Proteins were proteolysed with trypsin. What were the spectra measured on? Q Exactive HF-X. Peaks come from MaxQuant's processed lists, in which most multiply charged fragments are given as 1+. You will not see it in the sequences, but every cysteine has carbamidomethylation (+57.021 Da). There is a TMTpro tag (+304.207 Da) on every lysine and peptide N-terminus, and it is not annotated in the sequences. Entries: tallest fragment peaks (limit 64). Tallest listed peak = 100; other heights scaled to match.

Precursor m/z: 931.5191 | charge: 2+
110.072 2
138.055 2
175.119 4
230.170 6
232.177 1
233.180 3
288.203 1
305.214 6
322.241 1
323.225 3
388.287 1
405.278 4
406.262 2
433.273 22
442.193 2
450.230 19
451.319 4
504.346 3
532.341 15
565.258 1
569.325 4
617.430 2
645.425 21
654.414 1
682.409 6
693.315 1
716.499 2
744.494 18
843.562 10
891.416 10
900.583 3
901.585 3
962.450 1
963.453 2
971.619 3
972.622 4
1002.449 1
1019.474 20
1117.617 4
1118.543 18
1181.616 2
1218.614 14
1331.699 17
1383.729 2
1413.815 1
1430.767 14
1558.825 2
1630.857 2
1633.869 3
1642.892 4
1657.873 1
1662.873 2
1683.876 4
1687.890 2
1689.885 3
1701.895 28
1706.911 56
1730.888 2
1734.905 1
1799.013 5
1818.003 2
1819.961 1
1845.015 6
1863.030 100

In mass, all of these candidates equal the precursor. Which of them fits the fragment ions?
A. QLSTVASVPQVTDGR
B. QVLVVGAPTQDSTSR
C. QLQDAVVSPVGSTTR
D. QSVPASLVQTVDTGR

B. Matched ions (b and y): 3 for A, 15 for B, 3 for C and 3 for D.

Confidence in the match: 99%
Labelled peaks:
175.119 y1
305.214 intact tag
405.278 a1
433.273 b1
442.193 int PTQD
450.230 y4
504.346 a2
532.341 b2
565.258 y5
617.430 a3
645.425 b3
693.315 y6
716.499 a4
744.494 b4
843.562 b5
891.416 y8
900.583 b6
901.585 b6 13C
962.450 y9
963.453 y9 13C
971.619 b7
1002.449 y10-NH3
1019.474 y10
1118.543 y11